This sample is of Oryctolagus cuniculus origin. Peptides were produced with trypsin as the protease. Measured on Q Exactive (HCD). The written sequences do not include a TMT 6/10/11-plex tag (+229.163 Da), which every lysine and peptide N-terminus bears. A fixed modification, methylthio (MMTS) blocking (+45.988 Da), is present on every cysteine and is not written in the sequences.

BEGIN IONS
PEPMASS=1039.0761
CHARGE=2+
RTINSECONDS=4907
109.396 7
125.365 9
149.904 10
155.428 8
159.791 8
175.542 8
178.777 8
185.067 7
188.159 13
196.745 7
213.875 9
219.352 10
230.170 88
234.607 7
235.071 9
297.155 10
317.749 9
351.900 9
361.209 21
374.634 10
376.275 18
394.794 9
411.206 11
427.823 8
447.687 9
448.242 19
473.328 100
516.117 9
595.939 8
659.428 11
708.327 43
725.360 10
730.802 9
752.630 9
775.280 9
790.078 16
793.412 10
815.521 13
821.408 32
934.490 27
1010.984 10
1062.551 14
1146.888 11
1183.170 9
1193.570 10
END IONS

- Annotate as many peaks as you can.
    376.28 y1
  473.33 y2
  659.43 y4
  815.52 y6
  361.21 b1
  448.24 b2
  708.33 b4
  821.41 b5
  934.49 b6
  1062.55 b7
  793.41 a5
  230.17 intact tag

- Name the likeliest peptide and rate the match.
  MSMELLQEAGVSVPK
Match confidence: firm, 99%
Runners-up: none

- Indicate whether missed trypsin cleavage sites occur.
  No missed sites.

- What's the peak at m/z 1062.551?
  Peak at m/z 1062.551, assigned b7: the first 7 residues (MSMELLQ), charge 1+.

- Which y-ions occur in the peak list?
  y1, y2, y4 and y6.

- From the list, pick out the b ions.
  b1, b2, b4, b5, b6 and b7.